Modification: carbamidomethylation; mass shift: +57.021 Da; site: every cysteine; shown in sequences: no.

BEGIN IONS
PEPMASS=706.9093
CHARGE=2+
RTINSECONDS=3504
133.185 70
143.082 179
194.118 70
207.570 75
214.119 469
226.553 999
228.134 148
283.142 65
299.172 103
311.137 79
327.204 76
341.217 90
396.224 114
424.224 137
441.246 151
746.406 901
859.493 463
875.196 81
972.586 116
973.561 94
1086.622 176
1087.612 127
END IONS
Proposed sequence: AAALNIIPTTTGAAK [good, 90%]
Modifications: none; Chemical formula: C62H109N17O20; Explained intensity: 63%; Bond coverage: 6 of 14
Peak assignments: {"b2+": 143.082, "b3+": 214.119, "int. LN": 228.134, "int. ALN": 299.172, "b4+": 327.204, "int. LNI": 341.217, "b5-NH3+": 424.224, "b5+": 441.246, "y8+": 746.406, "y9+": 859.493, "y10+": 972.586, "y11+": 1086.622}

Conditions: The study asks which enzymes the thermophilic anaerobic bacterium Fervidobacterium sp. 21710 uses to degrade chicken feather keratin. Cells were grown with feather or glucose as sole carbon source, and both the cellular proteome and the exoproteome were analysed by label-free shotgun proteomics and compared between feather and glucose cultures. Experimental condition: organism: Fervidobacterium sp; strain: DSM 21710; genome: CP126500. Proteins were subjected to digestion with trypsin. Which instrument? Orbitrap Exploris 480.